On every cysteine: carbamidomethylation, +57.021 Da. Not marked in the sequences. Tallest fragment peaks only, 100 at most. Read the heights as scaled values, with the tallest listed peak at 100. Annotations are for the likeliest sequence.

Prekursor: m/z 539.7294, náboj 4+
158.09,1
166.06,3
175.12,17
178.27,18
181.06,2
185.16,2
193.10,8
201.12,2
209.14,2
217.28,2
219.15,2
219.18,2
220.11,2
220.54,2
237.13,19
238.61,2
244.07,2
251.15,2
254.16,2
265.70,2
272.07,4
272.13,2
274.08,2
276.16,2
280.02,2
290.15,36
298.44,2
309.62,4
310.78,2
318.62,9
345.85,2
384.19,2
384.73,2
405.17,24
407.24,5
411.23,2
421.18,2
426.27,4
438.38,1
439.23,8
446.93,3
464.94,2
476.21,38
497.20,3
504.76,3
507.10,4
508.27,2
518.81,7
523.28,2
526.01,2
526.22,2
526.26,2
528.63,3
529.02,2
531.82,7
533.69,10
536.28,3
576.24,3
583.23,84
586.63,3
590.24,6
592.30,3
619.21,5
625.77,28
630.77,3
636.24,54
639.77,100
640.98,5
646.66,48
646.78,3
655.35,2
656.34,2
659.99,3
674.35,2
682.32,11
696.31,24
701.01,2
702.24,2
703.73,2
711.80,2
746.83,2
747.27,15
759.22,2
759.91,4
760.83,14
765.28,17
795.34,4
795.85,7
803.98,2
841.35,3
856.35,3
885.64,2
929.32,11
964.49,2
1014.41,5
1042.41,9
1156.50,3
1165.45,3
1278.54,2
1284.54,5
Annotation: 158.09 y1-NH3, 175.12 y1, 209.14 a2, 237.13 b2, 238.61 y4^2, 272.13 y2-H2O, 290.15 y2, 309.62 y5-H2O^2, 318.62 y5^2, 405.17 y3, 407.24 b3, 476.21 y4, 497.20 b7^2, 536.28 b4, 583.23 b9^2, 619.21 y5-NH3, 630.77 b10-H2O^2, 636.24 y5, 639.77 b10^2, 696.31 b5, 747.27 y6-H2O, 760.83 b12^2, 765.28 y6, 856.35 b6, 1165.45 b9, 1278.54 b10
Leading candidate: VHK(+42.01)ECCHGDLLECADDR - very likely, 90%
Precursor mass error: +0.2 ppm
Cleavages seen: 14 of 16
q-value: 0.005
Precursor neutral mass: 2154.888 Da
Order not fixed by the main ion series: V1-H2, G8-D9

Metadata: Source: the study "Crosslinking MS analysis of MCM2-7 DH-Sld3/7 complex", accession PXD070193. The sample analysed here came from Saccharomyces cerevisiae. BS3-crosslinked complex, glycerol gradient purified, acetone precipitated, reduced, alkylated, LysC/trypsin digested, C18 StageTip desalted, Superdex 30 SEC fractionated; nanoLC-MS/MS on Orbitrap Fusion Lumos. Experimental condition: run type: fraction series; material: purified MCM2-7 double hexamer-Sld3/Sld7 protein complex; treatment: BS3 crosslinking; dose: 5 mM BS3; extract: tryptic peptides, size exclusion enriched crosslinked peptides; fraction: SEC fraction 10. Peptides were generated by digestion with trypsin. Acquisition instrument: Orbitrap Fusion Lumos.